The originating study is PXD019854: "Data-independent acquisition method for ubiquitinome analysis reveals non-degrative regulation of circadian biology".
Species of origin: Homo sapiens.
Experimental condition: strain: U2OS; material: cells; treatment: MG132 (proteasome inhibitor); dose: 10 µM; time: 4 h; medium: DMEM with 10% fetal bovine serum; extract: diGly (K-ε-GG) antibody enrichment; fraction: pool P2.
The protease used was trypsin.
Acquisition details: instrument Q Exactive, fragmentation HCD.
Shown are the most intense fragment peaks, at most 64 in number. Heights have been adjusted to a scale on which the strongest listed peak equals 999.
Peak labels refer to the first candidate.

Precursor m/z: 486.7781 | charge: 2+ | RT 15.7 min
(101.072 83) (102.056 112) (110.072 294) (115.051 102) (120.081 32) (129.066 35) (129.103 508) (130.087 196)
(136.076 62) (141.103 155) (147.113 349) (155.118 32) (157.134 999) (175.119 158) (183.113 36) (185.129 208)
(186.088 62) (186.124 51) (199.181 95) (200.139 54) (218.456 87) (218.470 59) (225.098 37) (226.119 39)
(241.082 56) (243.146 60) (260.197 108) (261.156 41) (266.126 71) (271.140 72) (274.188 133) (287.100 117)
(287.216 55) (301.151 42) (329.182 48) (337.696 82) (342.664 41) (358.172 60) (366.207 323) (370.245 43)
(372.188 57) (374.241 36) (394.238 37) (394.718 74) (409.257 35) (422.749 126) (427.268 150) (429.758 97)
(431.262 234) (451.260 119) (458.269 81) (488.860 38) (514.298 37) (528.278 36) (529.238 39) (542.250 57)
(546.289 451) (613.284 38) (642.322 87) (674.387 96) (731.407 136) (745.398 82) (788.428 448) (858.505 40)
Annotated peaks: y1-H2O at 129.10, y1-NH3 at 130.09, y1 at 147.11, a2 at 157.13, b2 at 185.13, y2 at 260.20, internal DGN at 287.10, internal K[GG]D at 358.17, y3 at 374.24, y6++ at 394.72, b3-H2O at 409.26, b3 at 427.27, y4 at 431.26, y7++ at 451.26, y5-H2O at 528.28, internal K[GG]DGN at 529.24, y5 at 546.29, y6 at 788.43
Match: ALK[GG]DGNIK [high, 99%]
Modified residues: a diglycine remnant of ubiquitin on K3 | Elemental formula: C41H73N13O14 | Calculated mass: 971.5400 Da | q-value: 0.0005 | Organism: Homo sapiens | Precursor neutral mass: 971.542 Da